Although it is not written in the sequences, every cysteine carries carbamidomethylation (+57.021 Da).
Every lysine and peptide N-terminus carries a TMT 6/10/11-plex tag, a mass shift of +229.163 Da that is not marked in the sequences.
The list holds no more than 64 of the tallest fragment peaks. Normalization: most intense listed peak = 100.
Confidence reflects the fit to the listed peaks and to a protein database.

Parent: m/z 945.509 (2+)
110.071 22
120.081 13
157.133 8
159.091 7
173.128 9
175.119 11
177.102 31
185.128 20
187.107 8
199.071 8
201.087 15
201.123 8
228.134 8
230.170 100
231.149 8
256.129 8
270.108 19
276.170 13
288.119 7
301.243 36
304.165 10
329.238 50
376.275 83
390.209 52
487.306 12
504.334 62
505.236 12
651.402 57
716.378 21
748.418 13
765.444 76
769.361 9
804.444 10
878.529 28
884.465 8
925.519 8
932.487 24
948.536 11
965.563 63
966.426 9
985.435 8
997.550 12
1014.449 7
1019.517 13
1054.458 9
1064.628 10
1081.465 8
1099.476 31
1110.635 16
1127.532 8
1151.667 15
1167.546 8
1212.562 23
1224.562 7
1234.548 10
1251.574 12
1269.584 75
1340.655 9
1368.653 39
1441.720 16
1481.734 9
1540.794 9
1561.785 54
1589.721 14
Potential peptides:
  VPEELQIISFN(+0.98)NTR	0.98
Modified residues: deamidation on N11
Formula: C81[13C]4H137N20[15N]O27
Calculated mass: 1889.0097 Da
Share of listed intensity explained: 25%
Bonds covered: 6 of 13
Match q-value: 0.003
Protein: Catabolite control protein A (ccpA, P67655)
Location: 262-275
Taxon: Staphylococcus aureus
Neutral mass: 1889.003 Da
Annotated peaks: 120.08 imm. F, 175.12 y1+, 230.17 tag ion, 276.17 y2+, 301.24 a1+, 329.24 b1+, 390.21 y3+, 505.24 y4+, 925.52 b6+, 1561.79 y13+

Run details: Biological source: Staphylococcus aureus. The proteins were cleaved with trypsin. Measured on Q Exactive.